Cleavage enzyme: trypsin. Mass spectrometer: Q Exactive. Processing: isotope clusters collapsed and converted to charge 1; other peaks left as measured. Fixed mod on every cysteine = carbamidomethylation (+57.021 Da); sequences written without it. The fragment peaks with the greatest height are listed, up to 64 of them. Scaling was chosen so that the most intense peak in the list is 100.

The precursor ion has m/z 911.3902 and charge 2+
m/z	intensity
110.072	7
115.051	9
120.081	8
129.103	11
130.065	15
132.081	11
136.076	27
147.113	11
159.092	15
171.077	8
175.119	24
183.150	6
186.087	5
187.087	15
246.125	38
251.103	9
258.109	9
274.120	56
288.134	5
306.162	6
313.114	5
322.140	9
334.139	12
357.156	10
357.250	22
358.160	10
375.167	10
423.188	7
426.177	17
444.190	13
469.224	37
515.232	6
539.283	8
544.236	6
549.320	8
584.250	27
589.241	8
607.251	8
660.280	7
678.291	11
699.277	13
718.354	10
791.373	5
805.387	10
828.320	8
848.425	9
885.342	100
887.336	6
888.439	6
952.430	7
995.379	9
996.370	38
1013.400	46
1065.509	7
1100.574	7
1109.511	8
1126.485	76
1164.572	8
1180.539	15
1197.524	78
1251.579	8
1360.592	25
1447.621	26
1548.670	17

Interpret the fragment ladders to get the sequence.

The precursor m/z of 911.3902 at charge 2+ translates to a neutral mass of 1820.766 Da.

The y series is read from the C-terminus and starts from water plus a proton (19.018):
y1 175.119: +156.101 = R
y2 306.162: +131.043 = M
y3 469.224: +163.062 = Y
y4 584.250: +115.026 = D
y5 699.277: +115.027 = D
y6 828.320: +129.043 = E
y7 885.342: +57.022 = G
y8 1013.400: +128.058 = Q
y9 1126.485: +113.085 = L/I
y10 1197.524: +71.039 = A
y11 1360.592: +163.068 = Y
y12 1447.621: +87.029 = S
y13 1548.670: +101.049 = T
Last y ion to MH+: 273.10 = maybe C(+57.02) + L/I, or S + W; order not shown

b series from the N-terminal end, starting value H+ (1.007):
b2 274.120: +273.113 = maybe C(+57.02) + L/I, or S + W; order not shown
b3 375.167: +101.047 = T

Sequence with mass gaps: <gap 273.113>TSYALQGEDDYMR. I and L are not distinguished.

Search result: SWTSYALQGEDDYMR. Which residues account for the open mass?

273.113: SW, 273.111 by calculation
Total: 1820.768 Da calculated, 1820.766 Da from the precursor.

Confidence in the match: almost certain
Assignments:
136.08 immonium Y
159.09 immonium W
175.12 y1
186.09 internal QG
246.13 a2
251.10 internal SY
274.12 b2
288.13 internal WT
306.16 y2
322.14 internal SYA
357.16 b3-H2O
375.17 b3
423.19 internal TSYA
444.19 b4-H2O
469.22 y3
584.25 y4
607.25 b5-H2O
678.29 b6-H2O
699.28 y5
791.37 b7-H2O
828.32 y6
885.34 y7
996.37 y8-NH3
1013.40 y8
1126.49 y9
1197.52 y10
1360.59 y11
1447.62 y12
1548.67 y13